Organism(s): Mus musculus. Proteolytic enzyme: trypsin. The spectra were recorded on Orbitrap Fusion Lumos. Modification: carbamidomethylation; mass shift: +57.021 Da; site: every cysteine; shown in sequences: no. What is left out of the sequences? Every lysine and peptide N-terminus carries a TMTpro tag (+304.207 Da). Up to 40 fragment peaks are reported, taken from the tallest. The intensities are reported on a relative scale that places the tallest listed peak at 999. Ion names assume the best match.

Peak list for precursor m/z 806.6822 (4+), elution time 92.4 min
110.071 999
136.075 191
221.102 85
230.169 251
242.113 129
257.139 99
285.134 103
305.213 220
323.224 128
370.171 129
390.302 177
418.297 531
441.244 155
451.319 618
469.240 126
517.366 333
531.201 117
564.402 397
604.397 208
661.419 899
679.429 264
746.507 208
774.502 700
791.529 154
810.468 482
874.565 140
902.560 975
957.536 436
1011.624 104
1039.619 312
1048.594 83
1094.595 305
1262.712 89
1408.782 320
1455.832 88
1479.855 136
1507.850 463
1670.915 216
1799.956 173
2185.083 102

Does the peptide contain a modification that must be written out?
No, none to report.

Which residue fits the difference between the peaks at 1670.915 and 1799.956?
It works out to 129.041, which fits glutamate (E) (residue mass 129.043).

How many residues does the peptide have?
The peptide is 24 residues long.

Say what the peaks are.
110.071: imm(H); 902.560: b6; 661.419: b4; 774.502: b5; 451.319: y1; 418.297: b1; 810.468: y4; 1507.850: b13; 957.536: y5; 564.402: y2; 517.366: b2; 1408.782: b12; 1039.619: b7; 1094.595: y6; 679.429: y3; 305.213: cleaved tag; 1670.915: b14; 604.397: b3; 746.507: a5; 136.075: imm(Y); 390.302: a1; 1799.956: b15; 874.565: a6; 1479.855: a13; 242.113: internal PGS; 370.171: internal PGSAG; 469.240: internal PGSAGV; 531.201: internal HFMD; 1011.624: a7; 285.134: internal HF; 2185.083: y17; 257.139: internal HF-CO; 1262.712: b10-H2O

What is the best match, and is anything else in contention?
LVSGIQHPGSAGVYETTQHFMDIK
Confidence: high

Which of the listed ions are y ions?
y1, y2, y3, y4, y5, y6 and y17.